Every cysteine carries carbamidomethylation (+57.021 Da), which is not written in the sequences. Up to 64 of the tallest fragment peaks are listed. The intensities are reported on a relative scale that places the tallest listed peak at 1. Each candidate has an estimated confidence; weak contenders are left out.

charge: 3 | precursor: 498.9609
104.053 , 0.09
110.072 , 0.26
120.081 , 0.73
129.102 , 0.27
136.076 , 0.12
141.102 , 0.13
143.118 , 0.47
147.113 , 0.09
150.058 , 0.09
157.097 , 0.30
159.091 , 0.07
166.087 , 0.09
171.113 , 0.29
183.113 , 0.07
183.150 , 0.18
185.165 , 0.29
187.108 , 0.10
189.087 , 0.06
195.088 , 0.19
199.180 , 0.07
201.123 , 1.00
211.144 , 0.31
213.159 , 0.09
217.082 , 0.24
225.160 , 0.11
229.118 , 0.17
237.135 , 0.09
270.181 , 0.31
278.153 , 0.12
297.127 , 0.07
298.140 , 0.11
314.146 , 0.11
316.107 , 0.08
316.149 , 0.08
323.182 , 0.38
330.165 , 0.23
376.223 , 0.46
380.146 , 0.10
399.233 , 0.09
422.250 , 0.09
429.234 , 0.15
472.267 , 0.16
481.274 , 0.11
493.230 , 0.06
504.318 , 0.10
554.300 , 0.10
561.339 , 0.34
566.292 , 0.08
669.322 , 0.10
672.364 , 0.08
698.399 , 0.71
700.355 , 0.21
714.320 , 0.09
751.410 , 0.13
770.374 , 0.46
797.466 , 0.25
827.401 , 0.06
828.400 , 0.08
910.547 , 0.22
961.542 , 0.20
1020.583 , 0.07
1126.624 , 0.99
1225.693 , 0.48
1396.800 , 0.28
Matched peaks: 166.087: y1 +F, 376.223: y3 +PL, 504.318: y4 +K, 561.339: y5 +G, 399.233: y7++ +VH, 910.547: y8 +L, 1126.624: y10 +SE, 1225.693: y11 +V, 157.097: b2 +VG, 270.181: b3 +L, 797.466: b8, 129.102: a2, 143.118: internal-GL-CO, 171.113: internal-GL, 183.150: internal-PL-CO, 185.165: internal-LV-CO, 187.108: internal-VS, 189.087: internal-SE-CO, 195.088: internal-HG, 211.144: internal-PL, 213.159: internal-LV, 217.082: internal-SE, 237.135: internal-VH, 298.140: internal-VSE-H2O, 316.149: internal-VSE, 323.182: internal-HGK, 330.165: internal-SEL, 422.250: internal-VHGK, 429.234: internal-LVSE, 110.072: imm H, 120.081: imm F
Leading candidate: VGLVSELVHGKPLF 0.99
Chemical formula: C71H115N17O18; Calculated monoisotopic mass: 1493.8606 Da; Mass error: +0.2 ppm; Species: Nematostella vectensis; Neutral mass: 1493.861 Da; Cleavage: one end was not made by the enzyme; Order not fixed by the main ion series: V1-G2, S5-E6, P12-L13

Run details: Sample: Nematostella vectensis. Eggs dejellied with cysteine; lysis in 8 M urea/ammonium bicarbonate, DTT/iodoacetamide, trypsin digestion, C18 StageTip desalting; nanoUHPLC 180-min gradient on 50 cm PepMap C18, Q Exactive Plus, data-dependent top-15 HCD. Cleaved with trypsin. Fragment m/z values are singly charged equivalents where a charge could be assigned, and as recorded otherwise.